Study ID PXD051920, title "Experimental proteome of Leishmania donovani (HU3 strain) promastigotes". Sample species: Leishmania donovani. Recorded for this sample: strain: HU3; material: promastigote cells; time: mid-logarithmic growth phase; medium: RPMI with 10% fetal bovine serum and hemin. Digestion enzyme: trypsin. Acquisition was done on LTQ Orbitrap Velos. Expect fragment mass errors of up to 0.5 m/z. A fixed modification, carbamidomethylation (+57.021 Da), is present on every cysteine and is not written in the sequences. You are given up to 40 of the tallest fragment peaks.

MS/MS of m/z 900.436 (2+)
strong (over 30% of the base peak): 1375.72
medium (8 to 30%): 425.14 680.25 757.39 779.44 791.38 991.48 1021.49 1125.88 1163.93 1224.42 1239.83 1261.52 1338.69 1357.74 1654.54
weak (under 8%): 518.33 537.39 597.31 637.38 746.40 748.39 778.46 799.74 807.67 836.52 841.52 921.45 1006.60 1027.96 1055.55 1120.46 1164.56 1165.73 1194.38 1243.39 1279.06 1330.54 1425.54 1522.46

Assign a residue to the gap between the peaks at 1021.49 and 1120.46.
Difference 98.97, in line with valine (V) (residue mass 99.07).

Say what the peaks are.
b4 425.14, b6 637.38, y6 680.25, y7 779.44, b8-H2O 791.38, y15²⁺ 807.67, y9 991.48, b10 1021.49, b11 1120.46, y12-NH3 1261.52, y13-H2O 1357.74, y13 1375.72, b14 1425.54

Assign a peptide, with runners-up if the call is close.
1) ADTHPDTAPDVAAYLDK - 99%

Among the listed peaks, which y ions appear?
y6, y7, y9, y13 and y15.

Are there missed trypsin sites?
Missed cleavages: none.

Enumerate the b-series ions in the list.
b4, b6, b10, b11 and b14.